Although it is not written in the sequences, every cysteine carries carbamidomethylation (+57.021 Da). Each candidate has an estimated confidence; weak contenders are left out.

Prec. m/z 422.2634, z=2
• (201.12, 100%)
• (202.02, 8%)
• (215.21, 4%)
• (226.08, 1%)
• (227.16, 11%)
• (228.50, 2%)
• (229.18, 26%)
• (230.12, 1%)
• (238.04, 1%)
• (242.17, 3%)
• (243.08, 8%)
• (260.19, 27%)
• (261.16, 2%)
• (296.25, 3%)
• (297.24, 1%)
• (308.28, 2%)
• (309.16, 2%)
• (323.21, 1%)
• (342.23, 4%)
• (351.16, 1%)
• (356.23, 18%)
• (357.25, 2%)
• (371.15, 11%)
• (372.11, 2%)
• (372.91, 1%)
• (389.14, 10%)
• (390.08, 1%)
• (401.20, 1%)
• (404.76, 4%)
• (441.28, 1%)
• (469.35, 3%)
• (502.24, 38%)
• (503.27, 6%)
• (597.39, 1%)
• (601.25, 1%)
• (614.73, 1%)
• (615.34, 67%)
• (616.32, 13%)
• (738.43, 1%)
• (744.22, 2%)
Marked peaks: y_2 +LK (260.19), y_3 +E (389.14), y_4 +L (502.24), y_5 +L (615.34), y_5 2+ (308.28), b_2 +DL (229.18), b_3 +L (342.23), y_2-H2O (242.17), y_3-H2O (371.15), a_2 (201.12), y_3 13C (390.08), y_4 13C (503.27), y_5 13C (616.32)
Candidate sequences: {"DLLLELK": "high, 98%"}
Elemental formula: C39H70N8O12
Monoisotopic mass: 842.5113 Da
Mass error: +1.1 ppm
Bonds covered: 4 of 6
From protein: UvrABC system protein B (uvrB, P37954)
Protein positions: 652-658
Taxon: Bacillus subtilis
Measured neutral mass: 842.512 Da

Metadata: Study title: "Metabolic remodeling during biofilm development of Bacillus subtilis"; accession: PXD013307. The material is from Bacillus subtilis subsp. subtilis NCIB 3610 = ATCC 6051 = DSM 10. The digest was prepared with trypsin. The fragmentation method was HCD. Fragment masses are of low resolution, good to about 0.5 m/z.